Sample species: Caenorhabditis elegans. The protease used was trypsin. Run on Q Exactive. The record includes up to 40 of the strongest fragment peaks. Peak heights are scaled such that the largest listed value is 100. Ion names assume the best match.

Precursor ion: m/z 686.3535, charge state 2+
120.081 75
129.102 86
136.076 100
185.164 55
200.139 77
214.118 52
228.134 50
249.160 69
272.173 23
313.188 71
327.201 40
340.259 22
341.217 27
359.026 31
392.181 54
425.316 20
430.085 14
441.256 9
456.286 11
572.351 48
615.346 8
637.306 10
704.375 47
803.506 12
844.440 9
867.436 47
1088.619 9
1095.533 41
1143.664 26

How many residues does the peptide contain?
It has 11 residues.

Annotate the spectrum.
Y immonium = 136.076, a2 = 249.160, b3 = 392.181, y6 = 704.375, y7 = 867.436, y2 = 272.173

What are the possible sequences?
IYDLYTTMVPR
Certainty: near certain
Runners-up: none

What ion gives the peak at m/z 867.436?
The m/z 867.436 peak is y7, meaning the last 7 residues (YTTMVPR), charge 1+.

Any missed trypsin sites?
None present.

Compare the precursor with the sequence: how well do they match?
By calculation the m/z is 686.3525, which means an error of +1.5 ppm.

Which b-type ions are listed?
b3.